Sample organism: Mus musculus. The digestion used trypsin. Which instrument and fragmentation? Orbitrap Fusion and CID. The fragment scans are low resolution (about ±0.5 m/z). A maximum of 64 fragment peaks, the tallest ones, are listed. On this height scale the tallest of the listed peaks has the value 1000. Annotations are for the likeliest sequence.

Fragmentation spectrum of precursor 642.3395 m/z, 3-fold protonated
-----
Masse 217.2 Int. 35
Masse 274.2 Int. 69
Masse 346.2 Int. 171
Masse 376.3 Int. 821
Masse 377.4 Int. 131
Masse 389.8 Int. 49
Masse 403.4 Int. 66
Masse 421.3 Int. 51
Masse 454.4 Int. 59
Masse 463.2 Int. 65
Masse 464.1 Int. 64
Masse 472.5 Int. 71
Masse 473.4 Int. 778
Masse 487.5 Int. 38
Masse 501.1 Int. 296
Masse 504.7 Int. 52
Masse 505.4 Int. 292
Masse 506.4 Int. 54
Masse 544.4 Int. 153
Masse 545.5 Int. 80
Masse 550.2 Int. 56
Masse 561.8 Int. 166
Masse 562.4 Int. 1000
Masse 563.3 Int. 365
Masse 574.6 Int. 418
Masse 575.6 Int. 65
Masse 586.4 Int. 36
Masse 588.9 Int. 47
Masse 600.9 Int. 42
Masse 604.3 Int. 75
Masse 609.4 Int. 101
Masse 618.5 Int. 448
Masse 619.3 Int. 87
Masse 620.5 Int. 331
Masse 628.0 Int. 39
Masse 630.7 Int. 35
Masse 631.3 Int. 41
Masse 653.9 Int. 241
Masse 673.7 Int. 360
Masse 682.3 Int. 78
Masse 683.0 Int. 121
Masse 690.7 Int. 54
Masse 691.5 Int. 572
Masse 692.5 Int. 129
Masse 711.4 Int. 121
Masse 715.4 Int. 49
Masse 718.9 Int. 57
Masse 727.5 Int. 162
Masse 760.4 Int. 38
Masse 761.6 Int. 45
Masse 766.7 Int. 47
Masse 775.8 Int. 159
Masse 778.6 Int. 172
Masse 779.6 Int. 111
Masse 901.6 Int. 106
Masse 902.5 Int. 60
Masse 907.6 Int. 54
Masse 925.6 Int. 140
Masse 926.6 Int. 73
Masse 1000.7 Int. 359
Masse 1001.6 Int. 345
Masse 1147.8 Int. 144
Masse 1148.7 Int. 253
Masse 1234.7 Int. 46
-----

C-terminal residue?
Residue: lysine (K).

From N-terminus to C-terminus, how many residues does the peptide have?
It contains 12 residues.

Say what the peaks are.
y4(2+) at 346.2; y1 at 376.3; y1 M+1 at 377.4; y5(2+) at 389.8; y6-H2O(2+) at 454.4; b6(2+) at 501.1; y2 at 505.4; y2 M+1 at 506.4; y3-H2O at 544.4; y3 at 562.4; y3 M+1 at 563.3; b7(2+) at 574.6; b3 at 586.4; b9-H2O(2+) at 673.7; b9(2+) at 682.3; y4 at 691.5; y4 M+1 at 692.5; b4 at 715.4; y5-H2O at 760.4; y5 at 778.6; y5 M+1 at 779.6; b5 at 901.6; b5 M+1 at 902.5; y6-H2O at 907.6; y6 at 925.6; y6 M+1 at 926.6; b6 at 1000.7; b7 at 1147.8; b8 at 1234.7

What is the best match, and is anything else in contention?
[TMT6plex]-EVQEWVFSEGEK[TMT6plex]
P(correct): 99%

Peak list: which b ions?
b3, b4, b5, b6, b7, b8 and b9.

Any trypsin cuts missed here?
No missed sites.

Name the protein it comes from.
Cardiomyopathy-associated protein 5 (Cmya5, Q70KF4), residues 2323 to 2334.